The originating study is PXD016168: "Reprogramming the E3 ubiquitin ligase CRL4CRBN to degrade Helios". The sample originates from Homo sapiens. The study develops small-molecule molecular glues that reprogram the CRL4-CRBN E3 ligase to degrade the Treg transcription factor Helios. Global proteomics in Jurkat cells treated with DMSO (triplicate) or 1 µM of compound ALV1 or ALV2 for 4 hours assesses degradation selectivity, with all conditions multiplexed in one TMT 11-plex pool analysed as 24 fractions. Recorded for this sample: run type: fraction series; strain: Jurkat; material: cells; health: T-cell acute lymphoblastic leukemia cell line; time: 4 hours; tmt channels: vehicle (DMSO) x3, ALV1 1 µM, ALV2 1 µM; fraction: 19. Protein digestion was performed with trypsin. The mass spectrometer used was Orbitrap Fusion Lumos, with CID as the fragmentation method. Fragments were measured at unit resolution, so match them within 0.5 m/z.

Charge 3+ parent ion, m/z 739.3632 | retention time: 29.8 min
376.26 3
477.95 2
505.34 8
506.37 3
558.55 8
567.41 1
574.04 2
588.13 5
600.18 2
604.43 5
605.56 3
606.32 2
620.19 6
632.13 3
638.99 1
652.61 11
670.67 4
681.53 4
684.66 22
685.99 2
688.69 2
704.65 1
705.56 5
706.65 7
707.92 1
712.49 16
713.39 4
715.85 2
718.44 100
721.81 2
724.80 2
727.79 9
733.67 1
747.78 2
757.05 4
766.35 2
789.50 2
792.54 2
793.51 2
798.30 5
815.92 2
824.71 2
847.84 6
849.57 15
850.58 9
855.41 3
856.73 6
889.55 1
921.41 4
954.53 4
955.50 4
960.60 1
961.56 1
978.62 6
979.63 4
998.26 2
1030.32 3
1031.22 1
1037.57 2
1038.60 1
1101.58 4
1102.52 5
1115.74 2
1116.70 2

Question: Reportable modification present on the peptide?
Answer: Yes, the following: a TMT 6/10/11-plex tag on the N-terminus, carbamidomethylation on C4, oxidation on M7 and a TMT 6/10/11-plex tag on K15.

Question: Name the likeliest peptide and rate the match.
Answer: [TMT6plex]-SYSC[Carbamidomethyl]QVM[Oxidation]HEGSTVEK[TMT6plex] (confidence 0.99)

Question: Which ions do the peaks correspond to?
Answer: 376.26 (y1), 505.34 (y2), 506.37 (y2+i), 558.55 (y8^2), 604.43 (y3), 632.13 (y9^2), 681.53 (y10^2), 684.66 (b9^2), 705.56 (y4), 792.54 (y5), 849.57 (y6), 850.58 (y6+i), 855.41 (b5), 954.53 (b6), 978.62 (y7), 979.63 (y7+i), 1101.58 (b7), 1115.74 (y8)

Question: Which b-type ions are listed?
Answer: b5, b6, b7 and b9.

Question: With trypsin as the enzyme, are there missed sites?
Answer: No missed sites.

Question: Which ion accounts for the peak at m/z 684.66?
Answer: At m/z 684.66: b9^2, corresponding to the first 9 residues (SYSCQVMHE), charge 2+.